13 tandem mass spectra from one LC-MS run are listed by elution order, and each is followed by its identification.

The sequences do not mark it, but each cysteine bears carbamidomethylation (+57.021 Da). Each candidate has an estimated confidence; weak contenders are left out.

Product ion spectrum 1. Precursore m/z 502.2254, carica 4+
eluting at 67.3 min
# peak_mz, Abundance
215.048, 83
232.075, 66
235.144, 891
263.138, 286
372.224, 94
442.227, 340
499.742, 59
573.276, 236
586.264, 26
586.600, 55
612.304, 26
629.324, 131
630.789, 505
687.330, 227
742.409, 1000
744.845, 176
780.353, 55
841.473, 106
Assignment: ACQSADIDFDGREAHSAR [0.90]
PTMs: only the fixed ones; Matched intensity: 37%; Residues whose order the peaks leave open: A1-C2, Q3-A5, G11-R18
Matched peaks: b2 (232.075), y8(2+) (442.227), y9(2+) (499.742), y10(2+) (573.276), y11(2+) (630.789), y12(2+) (687.330), y13(2+) (744.845)
Probable second peptide in the scan: YVLQEGPAK [z=2] - b2 (263.138), y4 (372.224), y6 (629.324), y7 (742.409), y8 (841.473)

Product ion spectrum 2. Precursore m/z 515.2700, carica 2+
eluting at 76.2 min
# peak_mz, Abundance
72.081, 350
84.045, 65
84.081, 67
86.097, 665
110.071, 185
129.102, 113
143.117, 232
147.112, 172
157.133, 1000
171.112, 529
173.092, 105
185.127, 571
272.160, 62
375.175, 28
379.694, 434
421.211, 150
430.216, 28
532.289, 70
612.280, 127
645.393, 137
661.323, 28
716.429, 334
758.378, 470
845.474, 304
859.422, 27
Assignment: VATPEWQAK [0.99]
PTMs: none; Matched intensity: 46%; Residues whose order the peaks leave open: V1-A2, W6-A8
Matched peaks: imm V (72.081), imm E-H2O (84.045), imm K-NH3 (84.081), y1-H2O (129.102), a2 (143.117), y1 (147.112), b2 (171.112), int. AT (173.092), b3 (272.160), y6(2+) (379.694), y7-H2O(2+) (421.211), y7(2+) (430.216), y4 (532.289), y5 (661.323), y6 (758.378), y7 (859.422)

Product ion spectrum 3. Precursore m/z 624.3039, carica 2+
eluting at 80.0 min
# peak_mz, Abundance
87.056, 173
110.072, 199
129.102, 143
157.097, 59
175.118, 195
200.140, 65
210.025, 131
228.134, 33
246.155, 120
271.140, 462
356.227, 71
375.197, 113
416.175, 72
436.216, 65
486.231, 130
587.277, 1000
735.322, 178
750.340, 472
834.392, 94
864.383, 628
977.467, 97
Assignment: VGNLNYPDEAR [0.99]
PTMs: none; Matched intensity: 79%; Residues whose order the peaks leave open: V1-G2, P7-D8
Matched peaks: imm N (87.056), a2 (129.102), b2 (157.097), y1 (175.118), int. NL-CO (200.140), int. NL (228.134), y2 (246.155), b3 (271.140), y3 (375.197), y5 (587.277), y6 (750.340), y7 (864.383), y8 (977.467)

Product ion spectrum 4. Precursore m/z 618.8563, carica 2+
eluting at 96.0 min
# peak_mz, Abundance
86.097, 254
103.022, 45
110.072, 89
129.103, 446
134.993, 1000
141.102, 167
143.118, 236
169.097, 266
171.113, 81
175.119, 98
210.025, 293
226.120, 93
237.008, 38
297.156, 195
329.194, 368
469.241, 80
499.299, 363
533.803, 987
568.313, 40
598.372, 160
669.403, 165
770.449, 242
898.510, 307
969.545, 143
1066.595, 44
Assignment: AVPAGATAVGIPGR [0.99]
PTMs: none; Matched intensity: 69%; Residues whose order the peaks leave open: A1-V2, G5-A6, G10-I11, P12-G13
Matched peaks: imm L/I (86.097), int. PA-CO (141.102), a2 (143.118), int. PA (169.097), b2 (171.113), y1 (175.119), int. PAG (226.120), int. PAGA (297.156), y3 (329.194), int. PAGATA (469.241), y5 (499.299), y12(2+) (533.803), b7 (568.313), y6 (598.372), y7 (669.403), y8 (770.449), y10 (898.510), y11 (969.545), y12 (1066.595)

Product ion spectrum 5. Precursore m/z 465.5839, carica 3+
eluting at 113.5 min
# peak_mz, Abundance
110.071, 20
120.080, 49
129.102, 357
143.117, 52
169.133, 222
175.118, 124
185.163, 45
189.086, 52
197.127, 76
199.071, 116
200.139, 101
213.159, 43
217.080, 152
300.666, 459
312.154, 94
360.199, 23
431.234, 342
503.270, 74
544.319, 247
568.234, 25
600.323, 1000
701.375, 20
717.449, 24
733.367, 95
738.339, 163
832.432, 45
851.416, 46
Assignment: LHDSDIGLLANAR [0.99]
PTMs: none; Matched intensity: 24%; Residues whose order the peaks leave open: L1-D5, I6-G7, N11-A12
Matched peaks: imm H (110.071), y1 (175.118), y3 (360.199), y4 (431.234), y5 (544.319), b5 (568.234), b7 (738.339), b8 (851.416)

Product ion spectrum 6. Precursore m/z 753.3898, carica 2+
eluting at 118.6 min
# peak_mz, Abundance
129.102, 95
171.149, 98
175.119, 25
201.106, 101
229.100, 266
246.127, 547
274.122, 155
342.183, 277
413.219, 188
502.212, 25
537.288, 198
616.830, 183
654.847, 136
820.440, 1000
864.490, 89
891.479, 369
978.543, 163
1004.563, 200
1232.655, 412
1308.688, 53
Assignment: CLPMLAPSVPHQR [0.99]
PTMs: only the fixed ones; Matched intensity: 86%; Residues whose order the peaks leave open: C1-L2, P3-M4, P7-V9, P10-Q12
Matched peaks: y1 (175.119), int. PM-CO (201.106), int. PM (229.100), a2 (246.127), b2 (274.122), int. LPM (342.183), int. PMLA (413.219), b4 (502.212), y4 (537.288), y11(2+) (616.830), y7 (820.440), y8 (891.479), y9 (1004.563), y11 (1232.655)

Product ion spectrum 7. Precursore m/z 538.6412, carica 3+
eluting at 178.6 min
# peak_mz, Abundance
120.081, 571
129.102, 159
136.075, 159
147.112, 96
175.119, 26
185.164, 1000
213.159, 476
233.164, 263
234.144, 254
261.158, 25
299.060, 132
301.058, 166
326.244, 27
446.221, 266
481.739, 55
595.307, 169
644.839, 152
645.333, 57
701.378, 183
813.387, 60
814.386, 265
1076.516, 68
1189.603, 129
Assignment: VIIVIDDLDRLDSK [0.90]
PTMs: none; Matched intensity: 57%; Residues whose order the peaks leave open: V1-I2, D6-D12
Matched peaks: y1-H2O (129.102), y1 (147.112), a2 (185.164), b2 (213.159), y2 (234.144), b3 (326.244), y10(2+) (595.307), y11(2+) (644.839), y12(2+) (701.378), y9 (1076.516), y10 (1189.603)

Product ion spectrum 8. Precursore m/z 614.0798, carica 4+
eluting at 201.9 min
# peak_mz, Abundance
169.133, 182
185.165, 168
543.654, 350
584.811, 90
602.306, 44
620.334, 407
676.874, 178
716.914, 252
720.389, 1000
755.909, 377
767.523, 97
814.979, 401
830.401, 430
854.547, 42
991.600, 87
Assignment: TSRLEENLASLAERLPAPCLGR [0.90]
PTMs: only the fixed ones; Matched intensity: 62%; Residues whose order the peaks leave open: T1-N7, E13-A17, P18-R22
Matched peaks: y10(2+) (584.811), y5 (602.306), y11(2+) (620.334), y12(2+) (676.874), y13(2+) (720.389), y14(2+) (755.909), b7 (830.401)

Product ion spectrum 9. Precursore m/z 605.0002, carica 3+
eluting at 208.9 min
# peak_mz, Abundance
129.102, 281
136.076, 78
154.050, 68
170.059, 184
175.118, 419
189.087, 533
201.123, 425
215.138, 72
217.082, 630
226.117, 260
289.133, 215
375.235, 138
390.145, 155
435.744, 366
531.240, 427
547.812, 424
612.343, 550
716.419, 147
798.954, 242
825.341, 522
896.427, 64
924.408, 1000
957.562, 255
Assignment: SEFLLEHGAIDLIISR [0.90]
PTMs: none; Matched intensity: 50%; Residues whose order the peaks leave open: S1-E2, F3-L5, G8-I10, D11-I13, I14-S15
Matched peaks: y1 (175.118), a2 (189.087), int. IS (201.123), b2 (217.082), y3 (375.235), y10(2+) (547.812), y11(2+) (612.343), y6 (716.419), y14(2+) (798.954), y9 (957.562)

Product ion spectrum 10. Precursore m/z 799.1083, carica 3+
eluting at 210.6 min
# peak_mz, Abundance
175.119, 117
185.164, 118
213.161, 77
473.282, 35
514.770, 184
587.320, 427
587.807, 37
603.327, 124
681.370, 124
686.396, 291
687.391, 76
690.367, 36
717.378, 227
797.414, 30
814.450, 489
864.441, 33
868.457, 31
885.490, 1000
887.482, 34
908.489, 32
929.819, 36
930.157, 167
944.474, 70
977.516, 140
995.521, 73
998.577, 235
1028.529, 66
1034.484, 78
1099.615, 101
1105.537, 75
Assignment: VVNPHTFLSISTTIAQVNNIAR [0.90]
PTMs: none; Matched intensity: 67%; Residues whose order the peaks leave open: V1-L8, I10-T12, N19-A21
Matched peaks: y1 (175.119), y4 (473.282), y5 (587.320), y6 (686.396), b13-H2O(2+) (690.367), y7-NH3 (797.414), y7 (814.450), y8-NH3 (868.457), y8 (885.490), b8 (908.489), b9-H2O (977.516), b9 (995.521), y9 (998.577), y10 (1099.615)

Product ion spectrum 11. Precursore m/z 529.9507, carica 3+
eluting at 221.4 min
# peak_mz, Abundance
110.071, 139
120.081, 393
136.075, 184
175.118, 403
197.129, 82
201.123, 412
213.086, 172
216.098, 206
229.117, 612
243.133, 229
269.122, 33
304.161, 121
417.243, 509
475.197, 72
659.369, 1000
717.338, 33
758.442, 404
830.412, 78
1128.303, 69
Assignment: SQMQLELVEIIER [0.99]
PTMs: none; Matched intensity: 79%; Residues whose order the peaks leave open: S1-Q2, M3-Q4, L5-L7, E9-I10
Matched peaks: y1 (175.118), int. VE-CO (201.123), b2 (216.098), int. VE (229.117), int. LE (243.133), y2 (304.161), y3 (417.243), b4 (475.197), y5 (659.369), y6 (758.442), b7 (830.412)

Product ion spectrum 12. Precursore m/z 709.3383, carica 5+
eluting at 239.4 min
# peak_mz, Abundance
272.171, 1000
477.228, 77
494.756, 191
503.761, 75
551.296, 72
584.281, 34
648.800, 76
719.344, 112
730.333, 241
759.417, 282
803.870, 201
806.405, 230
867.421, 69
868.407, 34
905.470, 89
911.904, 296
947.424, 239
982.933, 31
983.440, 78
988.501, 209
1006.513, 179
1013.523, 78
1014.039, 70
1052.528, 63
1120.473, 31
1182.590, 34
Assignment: AGYKLGTDVTLALDCAASEFYEDGKYNLSGEGK [0.90]
PTMs: only the fixed ones; Matched intensity: 59%; Residues whose order the peaks leave open: A1-D8, L11-L13, D14-C15, S18-E19, G24-K25, Y26-L28, S29-K33
Matched peaks: y5 (477.228), b10-H2O(2+) (494.756), b10(2+) (503.761), b11-H2O(2+) (551.296), y11(2+) (584.281), y12(2+) (648.800), y13(2+) (730.333), y14(2+) (803.870), b8 (806.405), y8 (867.421), b9 (905.470), y16(2+) (911.904), y17(2+) (947.424), y18(2+) (982.933), b10-H2O (988.501), b10 (1006.513), y10 (1052.528), y20(2+) (1120.473)

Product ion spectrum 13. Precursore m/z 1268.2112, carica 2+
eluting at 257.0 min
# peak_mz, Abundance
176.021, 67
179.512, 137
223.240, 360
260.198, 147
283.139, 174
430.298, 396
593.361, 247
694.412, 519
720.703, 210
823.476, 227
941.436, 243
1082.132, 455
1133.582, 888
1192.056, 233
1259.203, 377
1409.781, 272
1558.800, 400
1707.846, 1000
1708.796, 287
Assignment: GLSDVVRNPIYSTGVGLLTYGLLK [0.90]
PTMs: none; Matched intensity: 38%; Residues whose order the peaks leave open: G1-D4, V5-V15, G16-L18, G21-L22, L23-K24
Matched peaks: y2 (260.198), y4 (430.298), y5 (593.361), y6 (694.412), y20(2+) (1082.132), parent-H2O(2+) (1259.203), b15 (1558.800)

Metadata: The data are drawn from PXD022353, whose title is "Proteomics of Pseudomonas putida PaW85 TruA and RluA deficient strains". Source organism: Pseudomonas putida KT2440. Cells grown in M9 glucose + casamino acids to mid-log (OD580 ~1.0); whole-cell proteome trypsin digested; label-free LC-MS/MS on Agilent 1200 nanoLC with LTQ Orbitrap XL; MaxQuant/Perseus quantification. Recorded for this sample: strain: PaW85 (KT2440 isogenic); material: whole cells; genotype: wild type; medium: M9 glucose + casamino acids; time: mid-log phase. The protein sample was treated with trypsin for digestion. The experiment used LTQ Orbitrap XL as its mass spectrometer.